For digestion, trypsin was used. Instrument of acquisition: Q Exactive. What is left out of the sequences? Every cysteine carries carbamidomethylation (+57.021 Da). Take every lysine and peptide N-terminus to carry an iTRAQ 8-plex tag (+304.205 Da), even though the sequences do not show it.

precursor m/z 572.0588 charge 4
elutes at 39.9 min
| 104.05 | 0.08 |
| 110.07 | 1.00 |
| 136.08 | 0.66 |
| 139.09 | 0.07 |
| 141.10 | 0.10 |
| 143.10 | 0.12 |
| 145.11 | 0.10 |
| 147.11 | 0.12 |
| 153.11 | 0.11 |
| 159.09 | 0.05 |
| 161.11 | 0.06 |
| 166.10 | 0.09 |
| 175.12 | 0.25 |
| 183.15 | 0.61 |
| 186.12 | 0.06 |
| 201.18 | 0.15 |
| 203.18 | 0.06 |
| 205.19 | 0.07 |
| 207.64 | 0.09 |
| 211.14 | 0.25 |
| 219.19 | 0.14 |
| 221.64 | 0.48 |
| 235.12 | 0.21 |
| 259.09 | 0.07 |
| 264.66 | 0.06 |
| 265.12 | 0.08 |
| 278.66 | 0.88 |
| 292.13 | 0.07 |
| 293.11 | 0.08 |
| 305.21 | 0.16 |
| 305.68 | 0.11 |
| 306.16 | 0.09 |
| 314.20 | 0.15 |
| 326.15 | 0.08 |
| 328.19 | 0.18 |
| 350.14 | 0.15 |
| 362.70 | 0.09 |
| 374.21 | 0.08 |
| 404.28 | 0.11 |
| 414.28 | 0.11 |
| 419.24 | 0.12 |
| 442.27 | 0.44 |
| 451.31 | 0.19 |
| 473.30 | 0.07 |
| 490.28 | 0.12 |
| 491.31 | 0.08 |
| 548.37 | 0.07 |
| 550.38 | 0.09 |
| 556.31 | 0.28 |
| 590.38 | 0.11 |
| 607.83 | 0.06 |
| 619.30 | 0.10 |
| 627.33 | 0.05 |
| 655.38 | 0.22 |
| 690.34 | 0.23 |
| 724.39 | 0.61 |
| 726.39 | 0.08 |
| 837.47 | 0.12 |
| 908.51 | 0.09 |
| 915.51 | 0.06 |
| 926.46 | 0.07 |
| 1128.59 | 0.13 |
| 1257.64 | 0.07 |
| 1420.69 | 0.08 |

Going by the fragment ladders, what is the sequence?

The 4+ precursor at m/z 572.0588 corresponds to a neutral mass of 2284.206 Da.

Start at 19.018 (water plus a proton) and follow the y series from the C-terminus:
y1 175.12: +156.10 = R
y2 306.16: +131.04 = M
y3 419.24: +113.08 = L/I
y4 490.28: +71.04 = A
y5 627.33: +137.05 = H
y6 724.39: +97.06 = P
y7 837.47: +113.08 = L/I
y8 908.51: +71.04 = A
y10 1128.59: +220.08 = a mass that would fit G + Y
y11 1257.64: +129.05 = E
y12 1420.69: +163.05 = Y
Gap from the last y ion to MH+: 864.52 = a stretch that the mass alone does not identify

b series | from N-terminus | start H+ (1.007):
b1 442.27: +441.26 = H with the terminal +304.21
b2 556.31: +114.04 = N
b3 655.38: +99.07 = V

Joining the ladders at b 655.38 and y 1420.69: 210.15 = a mass that would fit L/I + P

From these steps alone: HNV(210.15 Da)YE(220.08 Da)ALPHALMR. Each L may be isoleucine.

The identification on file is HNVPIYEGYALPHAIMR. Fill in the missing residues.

210.15 Da is PI, whose residues add up to 210.137.
220.08 Da is GY, whose residues add up to 220.085.
Total: 2284.209 Da calculated, 2284.206 Da from the precursor.

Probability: 99%
Explained peaks:
* 175.12 = y1
* 306.16 = y2
* 419.24 = y3
* 490.28 = y4
* 627.33 = y5
* 724.39 = y6
* 362.70 = y6^2+
* 837.47 = y7
* 908.51 = y8
* 1128.59 = y10
* 1257.64 = y11
* 1420.69 = y12
* 442.27 = b1
* 221.64 = b1^2+
* 556.31 = b2
* 278.66 = b2^2+
* 655.38 = b3
* 328.19 = b3^2+
* 607.83 = b8^2+
* 414.28 = a1
* 183.15 = PI-CO internal
* 211.14 = PI internal
* 235.12 = PH internal
* 265.12 = YE-CO internal
* 292.13 = GYA internal
* 293.11 = YE internal
* 374.21 = PIY internal
* 104.05 = immonium M
* 110.07 = immonium H
* 136.08 = immonium Y
* 305.21 = intact tag